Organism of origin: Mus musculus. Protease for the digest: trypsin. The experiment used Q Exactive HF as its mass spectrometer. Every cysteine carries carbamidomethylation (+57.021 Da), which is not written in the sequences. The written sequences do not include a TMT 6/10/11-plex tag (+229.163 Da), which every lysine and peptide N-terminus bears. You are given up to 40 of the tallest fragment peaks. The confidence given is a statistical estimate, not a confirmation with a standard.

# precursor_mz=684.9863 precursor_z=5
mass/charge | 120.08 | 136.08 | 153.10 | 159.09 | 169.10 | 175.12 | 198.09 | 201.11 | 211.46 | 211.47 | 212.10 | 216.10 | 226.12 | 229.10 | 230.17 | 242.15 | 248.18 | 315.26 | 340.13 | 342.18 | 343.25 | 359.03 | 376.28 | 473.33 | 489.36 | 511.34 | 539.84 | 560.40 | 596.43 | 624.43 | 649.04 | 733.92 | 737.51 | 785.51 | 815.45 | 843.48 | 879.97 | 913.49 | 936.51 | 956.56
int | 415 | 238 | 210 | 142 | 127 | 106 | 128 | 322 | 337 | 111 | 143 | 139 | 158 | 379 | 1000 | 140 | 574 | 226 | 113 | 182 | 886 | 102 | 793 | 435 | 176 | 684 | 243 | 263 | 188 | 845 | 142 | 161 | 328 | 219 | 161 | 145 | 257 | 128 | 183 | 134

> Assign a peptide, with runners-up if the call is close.
IPALLNTQPMLQLEYTATDRHPQALK, 99%

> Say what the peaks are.
136.08 = immonium Y, 169.10 = int. PA, 198.09 = int. NT-H2O, 201.11 = int. PM-CO, 216.10 = int. NT, 226.12 = int. QP, 229.10 = int. PM, 230.17 = whole tag, 242.15 = int. LQ, 315.26 = a(1), 342.18 = int. PML, 343.25 = b(1), 376.28 = y(1), 489.36 = y(2), 511.34 = b(3), 539.84 = y(7)++, 560.40 = y(3), 596.43 = a(4), 624.43 = b(4), 733.92 = y(11)++, 737.51 = b(5), 785.51 = y(5), 815.45 = y(12)++, 879.97 = y(13)++, 936.51 = y(14)++

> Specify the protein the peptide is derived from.
Fatty acid synthase (Fasn, P19096), residues 1251 to 1276.

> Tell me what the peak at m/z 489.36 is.
The m/z 489.36 peak is y(2), meaning the last 2 residues (LK), charge 1+.